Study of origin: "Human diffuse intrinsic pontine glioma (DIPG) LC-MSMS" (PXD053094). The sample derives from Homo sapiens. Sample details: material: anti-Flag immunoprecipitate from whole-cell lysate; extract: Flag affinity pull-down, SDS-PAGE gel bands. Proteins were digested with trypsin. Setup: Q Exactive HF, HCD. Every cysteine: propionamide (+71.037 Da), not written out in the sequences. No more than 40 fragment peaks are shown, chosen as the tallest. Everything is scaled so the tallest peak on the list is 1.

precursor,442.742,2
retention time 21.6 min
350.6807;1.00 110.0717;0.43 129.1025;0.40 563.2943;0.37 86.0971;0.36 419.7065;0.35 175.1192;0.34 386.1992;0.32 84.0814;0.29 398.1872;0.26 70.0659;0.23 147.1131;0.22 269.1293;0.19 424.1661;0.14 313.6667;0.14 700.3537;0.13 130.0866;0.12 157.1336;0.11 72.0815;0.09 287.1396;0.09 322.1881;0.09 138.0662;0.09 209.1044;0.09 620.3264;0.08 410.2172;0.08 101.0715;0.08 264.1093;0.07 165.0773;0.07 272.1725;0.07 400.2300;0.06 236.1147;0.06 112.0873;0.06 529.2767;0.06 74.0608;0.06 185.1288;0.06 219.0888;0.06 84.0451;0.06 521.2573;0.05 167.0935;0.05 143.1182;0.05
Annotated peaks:
175.1192  y1 +R
700.3537  y6
350.6807  y6 2+
386.1992  y7 2+ +A
185.1288  b2 +LA
322.1881  b3 +H
563.2943  b6 +GSP
157.1336  a2
209.1044  internal-AH
70.0659  immonium P
86.0971  immonium L/I
110.0717  immonium H
112.0873  immonium R-NH3
Leading candidate: LAHGSPFR (98%)
Backbone bonds with an ion: 5 of 7
Protein's organism: Homo sapiens
Neutral mass: 883.469 Da
Order taken from the database: G4-P6